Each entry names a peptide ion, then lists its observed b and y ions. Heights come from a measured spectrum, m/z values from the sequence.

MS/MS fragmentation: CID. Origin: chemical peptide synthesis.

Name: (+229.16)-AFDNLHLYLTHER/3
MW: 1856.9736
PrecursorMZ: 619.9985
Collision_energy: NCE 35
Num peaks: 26
301.2073 2 b1
304.1616 2 y2
441.2205 11 y3
448.2757 3 b2
464.2479 53 b6^2+
466.2534 4 y7^2+
520.7900 28 b7^2+
534.7829 12 y8^2+
542.2681 18 y4
563.3027 22 b3
591.3250 7 y9^2+
602.3217 100 b8^2+
648.3464 17 y10^2+
655.3522 26 y5
658.8636 11 b9^2+
677.3456 19 b4
705.8599 1 y11^2+
709.3875 5 b10^2+
777.9169 1 b11^2+
779.3940 2 y12^2+
790.4297 70 b5
818.4155 75 y6
842.4382 21 b12^2+
927.4886 4 b6
931.4996 44 y7
1068.5585 5 y8

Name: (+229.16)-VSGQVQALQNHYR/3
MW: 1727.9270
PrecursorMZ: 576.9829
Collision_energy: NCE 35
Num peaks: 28
175.1190 10 y1
238.1242 2 y3^2+
295.1457 4 y4^2+
329.2386 4 b1
338.1823 27 y2
359.1750 40 y5^2+
416.2707 23 b2
451.2356 20 y7^2+
473.2921 12 b3
475.2412 18 y3
515.2649 13 y8^2+
564.7991 24 y9^2+
589.2841 36 y4
601.3507 100 b4
628.8284 8 y10^2+
657.3391 7 y11^2+
700.4191 55 b5
717.3427 76 y5
777.9149 50 b12^2+
828.4777 17 b6
830.4268 33 y6
899.5148 21 b7
901.4639 41 y7
1012.5989 12 b8
1029.5225 11 y8
1128.5908 2 y9
1140.6575 1 b9
1254.7003 1 b10

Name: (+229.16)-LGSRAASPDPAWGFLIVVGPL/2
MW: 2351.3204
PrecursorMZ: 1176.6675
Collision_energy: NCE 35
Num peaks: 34
343.2543 1 b1
484.3130 2 y5
597.3970 1 y6
643.4089 2 b4
714.4460 1 b5
719.8857 4 b12^2+
748.3964 3 b13^2+
785.4831 14 b6
821.9306 11 b14^2+
857.5495 2 y8
872.5151 6 b7
878.4726 29 b15^2+
914.5710 3 y9
933.5173 3 y18^2+
935.0146 61 b16^2+
969.5679 3 b8
977.0333 1 y19^2+
984.5489 93 b17^2+
1005.5440 3 y20^2+
1034.0831 68 b18^2+
1062.5938 64 b19^2+
1084.5948 100 b9
1100.6503 4 y10
1111.1202 19 b20^2+
1252.6847 6 b11
1268.7401 22 y12
1438.7640 8 b12
1480.8198 3 y14
1495.7855 2 b13
1567.8519 2 y15
1642.8539 5 b14
1755.9380 6 b15
1869.0221 10 b16
1968.0905 7 b17

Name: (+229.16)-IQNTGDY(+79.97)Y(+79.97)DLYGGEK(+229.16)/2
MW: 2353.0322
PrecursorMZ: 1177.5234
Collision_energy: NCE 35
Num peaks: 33
343.2543 14 b1
376.2757 33 y1
471.3128 26 b2
505.3183 9 y2
562.3398 11 y3
585.3558 30 b3
619.3613 44 y4
627.2863 3 y8^2+
686.4034 26 b4
743.4249 18 b5
782.4246 37 y5
806.3146 3 y10^2+
834.8253 4 y11^2+
858.4518 55 b6
885.3491 36 y12^2+
895.5087 100 y6
942.3706 3 y13^2+
1006.3999 12 y14^2+
1010.5356 26 y7
1101.4816 18 b7
1253.5653 7 y8
1344.5112 7 b8
1459.5381 42 b9
1496.5950 45 y9
1572.6222 12 b10
1611.6218 5 y10
1668.6433 27 y11
1735.6855 17 b11
1769.6910 14 y12
1792.7070 4 b12
1849.7284 2 b13
1883.7339 8 y13
1978.7710 14 b14

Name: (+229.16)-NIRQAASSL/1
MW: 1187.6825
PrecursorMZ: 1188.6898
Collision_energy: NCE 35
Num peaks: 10
344.2131 17 b1
457.2972 57 b2
613.3983 100 b3
732.3999 32 y7
741.4569 34 b4
812.4940 26 b5
845.4839 51 y8
883.5311 31 b6
970.5632 38 b7
1057.5952 97 b8

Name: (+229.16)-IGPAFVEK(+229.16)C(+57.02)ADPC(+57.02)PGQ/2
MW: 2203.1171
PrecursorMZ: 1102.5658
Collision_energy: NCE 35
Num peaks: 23
343.2543 2 b1
400.2757 1 b2
558.2341 9 y5
568.3656 1 b4
650.9051 1 b8^2+
715.4340 2 b5
730.9204 2 b9^2+
744.2981 2 y7
766.4390 3 b10^2+
814.5024 2 b6
823.9525 100 b11^2+
931.4423 1 y15^2+
943.5450 6 b7
952.4941 18 b13^2+
1001.0206 2 b14^2+
1029.5312 8 b15^2+
1261.5867 2 y9
1300.8030 2 b8
1390.6293 1 y10
1489.6976 3 y11
1531.8707 2 b10
1646.8976 24 b11
1861.8774 2 y15

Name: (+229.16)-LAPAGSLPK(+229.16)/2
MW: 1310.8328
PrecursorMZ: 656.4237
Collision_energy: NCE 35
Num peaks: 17
343.2543 44 b1
376.2757 5 y1
414.2914 69 b2
449.7816 2 y7^2+
473.3285 71 y2
485.3002 4 y8^2+
511.3441 2 b3
582.3813 14 b4
586.4125 7 y3
639.4027 5 b5
673.4446 5 y4
726.4348 14 b6
730.4661 15 y5
801.5032 5 y6
839.5188 28 b7
898.5559 100 y7
969.5930 29 y8

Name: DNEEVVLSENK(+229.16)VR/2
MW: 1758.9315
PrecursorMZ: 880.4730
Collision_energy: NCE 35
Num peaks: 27
274.1874 2 y2
359.1198 7 b3
481.2850 4 y6^2+
488.1623 12 b4
537.8271 15 y7^2+
587.2308 15 b5
631.4453 8 y3
636.8955 26 y9^2+
686.2991 8 b6
701.4168 19 y10^2+
745.4882 29 y4
765.9381 12 y11^2+
793.4172 10 b12^2+
799.3832 6 b7
822.9595 100 y12^2+
874.5308 8 y5
886.4153 2 b8
961.5628 51 y6
1015.4578 8 b9
1074.6469 49 y7
1129.5007 2 b10
1173.7153 39 y8
1272.7837 15 y9
1401.8263 3 y10
1486.7587 4 b11
1530.8689 4 y11
1585.8270 21 b12

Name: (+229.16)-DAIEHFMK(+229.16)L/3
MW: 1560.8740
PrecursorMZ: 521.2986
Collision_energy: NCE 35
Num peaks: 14
345.1971 3 b1
384.2380 10 y4^2+
398.2136 100 b5^2+
416.2343 3 b2
452.7675 16 y5^2+
471.7478 29 b6^2+
489.3598 27 y2
529.3184 7 b3
537.2680 8 b7^2+
609.3493 4 y8^2+
620.4003 45 y3
658.3609 37 b4
767.4687 31 y4
795.4199 9 b5

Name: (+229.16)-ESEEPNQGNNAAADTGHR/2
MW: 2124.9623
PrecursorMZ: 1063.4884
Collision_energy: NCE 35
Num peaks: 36
312.1779 2 y2
359.2128 10 b1
369.1993 3 y3
446.2448 7 b2
470.2470 90 y4
575.2874 41 b3
585.2739 8 y5
656.3110 10 y6
704.3300 92 b4
711.8271 1 y14^2+
727.3482 11 y7
798.3853 9 y8
801.3828 4 b5
884.3857 3 y17^2+
912.4282 7 y9
915.4257 10 b6
976.4326 4 b17^2+
1026.4712 10 y10
1043.4843 19 b7
1083.4926 18 y11
1100.5057 4 b8
1211.5511 6 y12
1214.5487 8 b9
1325.5941 5 y13
1328.5916 13 b10
1399.6287 15 b11
1422.6469 100 y14
1470.6658 14 b12
1541.7030 12 b13
1551.6895 18 y15
1656.7299 90 b14
1680.7321 5 y16
1757.7776 4 b15
1767.7640 10 y17
1814.7991 1 b16
1951.8579 10 b17

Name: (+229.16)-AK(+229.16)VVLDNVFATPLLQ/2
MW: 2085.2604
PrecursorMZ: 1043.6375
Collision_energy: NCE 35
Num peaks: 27
470.2973 20 y4
571.3450 5 y5
599.8817 6 b7^2+
649.4158 14 b8^2+
658.4652 2 b2
722.9500 28 b9^2+
757.5336 6 b3
758.4686 37 b10^2+
789.4505 4 y7
808.9924 100 b11^2+
856.6021 8 b4
857.5188 20 b12^2+
888.5189 4 y8
893.5374 2 y14^2+
914.0609 88 b13^2+
969.6861 25 b5
970.6029 86 b14^2+
1002.5618 10 y9
1084.7130 16 b6
1198.7560 3 b7
1230.6729 7 y11
1297.8243 20 b8
1444.8928 15 b9
1515.9299 19 b10
1616.9775 39 b11
1786.0676 3 y14
1827.1144 2 b13

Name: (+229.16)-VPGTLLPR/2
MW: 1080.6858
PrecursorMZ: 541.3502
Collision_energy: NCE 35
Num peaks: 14
175.1190 2 y1
272.1717 3 y2
300.1974 1 y5^2+
328.7081 3 y6^2+
329.2386 44 b1
377.2345 1 y7^2+
385.2558 1 y3
498.3398 1 y4
584.3605 2 b4
656.4090 1 y6
697.4446 7 b5
753.4617 100 y7
810.5287 16 b6
907.5814 1 b7

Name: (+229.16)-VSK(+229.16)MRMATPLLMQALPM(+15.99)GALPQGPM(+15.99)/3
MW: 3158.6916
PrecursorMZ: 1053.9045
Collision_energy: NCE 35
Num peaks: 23
320.1275 2 y3
545.2388 20 y5
596.3589 1 b6^2+
658.3229 3 y6
682.4014 2 b8^2+
773.5286 2 b3
787.4698 4 b10^2+
844.0118 9 b11^2+
909.5320 10 b12^2+
973.5613 15 b13^2+
1009.0799 31 b14^2+
1030.4696 15 y10
1065.6219 24 b15^2+
1143.5537 2 y11
1187.6660 5 b17^2+
1194.0924 2 y22^2+
1216.1768 2 b18^2+
1251.6953 23 b19^2+
1262.7477 3 b7
1308.2373 100 b20^2+
1363.7954 1 b8
1420.7930 15 b22^2+
1449.3037 10 b23^2+

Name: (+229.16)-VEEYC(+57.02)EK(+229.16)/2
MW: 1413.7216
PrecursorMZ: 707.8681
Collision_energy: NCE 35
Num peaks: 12
329.2386 39 b1
376.2757 60 y1
458.2812 53 b2
505.3183 20 y2
587.3238 72 b3
665.3490 70 y3
750.3871 33 b4
828.4123 89 y4
910.4178 20 b5
957.4549 61 y5
1039.4603 37 b6
1086.4974 100 y6